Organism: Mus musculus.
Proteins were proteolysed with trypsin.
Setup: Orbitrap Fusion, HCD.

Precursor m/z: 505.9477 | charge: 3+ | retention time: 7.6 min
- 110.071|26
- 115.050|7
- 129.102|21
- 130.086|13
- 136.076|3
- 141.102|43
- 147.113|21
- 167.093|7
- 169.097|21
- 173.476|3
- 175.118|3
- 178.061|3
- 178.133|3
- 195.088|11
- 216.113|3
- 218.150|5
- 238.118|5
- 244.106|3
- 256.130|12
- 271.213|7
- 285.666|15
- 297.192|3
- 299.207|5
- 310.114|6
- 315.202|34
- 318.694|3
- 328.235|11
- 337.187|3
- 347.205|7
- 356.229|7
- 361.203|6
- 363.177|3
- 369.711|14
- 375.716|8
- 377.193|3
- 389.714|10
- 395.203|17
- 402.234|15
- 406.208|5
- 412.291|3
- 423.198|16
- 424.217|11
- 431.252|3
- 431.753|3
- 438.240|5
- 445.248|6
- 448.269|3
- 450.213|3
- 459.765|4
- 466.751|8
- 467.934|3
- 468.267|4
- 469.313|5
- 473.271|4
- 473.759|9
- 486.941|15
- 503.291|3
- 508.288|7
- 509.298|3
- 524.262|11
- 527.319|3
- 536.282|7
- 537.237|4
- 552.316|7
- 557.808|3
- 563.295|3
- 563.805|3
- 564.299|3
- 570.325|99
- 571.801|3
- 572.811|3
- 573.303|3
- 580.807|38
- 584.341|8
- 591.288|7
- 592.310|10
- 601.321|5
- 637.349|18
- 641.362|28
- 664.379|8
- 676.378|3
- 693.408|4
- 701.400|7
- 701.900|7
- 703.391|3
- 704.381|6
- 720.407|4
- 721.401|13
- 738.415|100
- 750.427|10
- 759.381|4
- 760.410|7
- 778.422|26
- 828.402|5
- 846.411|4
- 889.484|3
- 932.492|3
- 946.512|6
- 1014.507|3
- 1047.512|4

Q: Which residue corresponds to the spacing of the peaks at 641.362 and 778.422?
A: Measured gap 137.060 versus residue mass 137.059: a match to histidine (H).

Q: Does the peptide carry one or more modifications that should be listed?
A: Yes, specifically a diglycine remnant of ubiquitin on K1.

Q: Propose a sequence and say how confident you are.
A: K(gg)LLDGHPAPASPAK
Posterior probability: 0.99

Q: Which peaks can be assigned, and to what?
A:
110.07: H immonium
129.10: y1-H2O
130.09: y1-NH3
141.10: int PA-CO
147.11: y1
167.09: int GH-CO
169.10: int PA
195.09: int GH
218.15: y2
238.12: int PAS-H2O
256.13: int PAS
285.67: y6++
297.19: y3-H2O
310.11: int DGH
315.20: y3
328.24: a2
337.19: int PAPA
356.23: b2
363.18: int GHPA
369.71: y8++
389.71: b6++
402.23: y4
423.20: int LDGH
424.22: int PAPAS
438.24: b7++
466.75: y10++
469.31: b3
473.27: y5
473.76: b8++
524.26: y11++
552.32: y6-H2O
557.81: b10++
570.33: y6
571.80: y12-H2O++
580.81: y12++
584.34: b4
592.31: b11-H2O++
601.32: b11++
637.35: y13++
641.36: b5
720.41: y8-H2O
738.42: y8
750.43: a6
760.41: b6-H2O
778.42: b6
932.49: y10
946.51: b8
1047.51: y11

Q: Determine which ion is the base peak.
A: What appears at m/z 738.415 is y8, namely the last 8 residues (PAPASPAK), charge 1+.